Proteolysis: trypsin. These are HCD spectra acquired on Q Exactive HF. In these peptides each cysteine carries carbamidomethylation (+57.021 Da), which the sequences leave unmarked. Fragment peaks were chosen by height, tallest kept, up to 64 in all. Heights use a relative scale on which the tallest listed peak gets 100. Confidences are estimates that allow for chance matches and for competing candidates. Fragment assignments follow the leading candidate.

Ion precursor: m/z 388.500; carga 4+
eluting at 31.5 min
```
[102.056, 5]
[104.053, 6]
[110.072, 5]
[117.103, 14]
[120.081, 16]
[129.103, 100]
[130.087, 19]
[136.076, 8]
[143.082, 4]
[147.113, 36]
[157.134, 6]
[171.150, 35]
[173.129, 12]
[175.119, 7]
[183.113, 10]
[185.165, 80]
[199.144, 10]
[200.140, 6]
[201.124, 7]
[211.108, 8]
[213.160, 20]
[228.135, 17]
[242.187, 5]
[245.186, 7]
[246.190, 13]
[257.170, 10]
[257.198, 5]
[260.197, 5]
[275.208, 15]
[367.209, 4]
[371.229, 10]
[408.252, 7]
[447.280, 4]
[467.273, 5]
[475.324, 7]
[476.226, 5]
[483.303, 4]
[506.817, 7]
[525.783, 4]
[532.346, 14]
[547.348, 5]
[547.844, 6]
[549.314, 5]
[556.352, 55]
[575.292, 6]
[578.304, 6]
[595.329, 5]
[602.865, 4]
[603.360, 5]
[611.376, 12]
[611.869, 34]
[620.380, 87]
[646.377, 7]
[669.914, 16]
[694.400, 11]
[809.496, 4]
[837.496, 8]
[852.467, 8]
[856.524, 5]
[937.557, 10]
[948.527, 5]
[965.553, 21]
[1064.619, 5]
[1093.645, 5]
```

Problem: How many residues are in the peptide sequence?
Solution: 14 residues in total.

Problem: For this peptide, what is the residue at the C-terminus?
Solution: Lysine, symbol K.

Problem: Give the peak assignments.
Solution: 129.103 y1-H2O, 620.380 y11²⁺, 185.165 a2, 556.352 y10²⁺, 147.113 y1, 171.150 int(VV-CO), 611.869 y11-NH3²⁺, 213.160 b2, 130.087 y1-NH3, 228.135 int(VQ), 669.914 y12²⁺, 275.208 y2, 532.346 y5, 611.376 y11-H2O²⁺, 173.129 int(SL-CO), 183.113 int(SL-H2O), 371.229 int(LGSL), 199.144 int(VV), 506.817 y9²⁺, 475.324 y4, 201.124 int(SL), 547.844 y10-NH3²⁺, 200.140 int(VQ-CO), 547.348 y10-H2O²⁺, 242.187 int(LK), 856.524 y8, 257.198 y2-H2O, 467.273 int(VRPN), 483.303 int(VQVR)

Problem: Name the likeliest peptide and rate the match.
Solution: LVVQVRPNLGSLKK
Estimated confidence: confident, 99%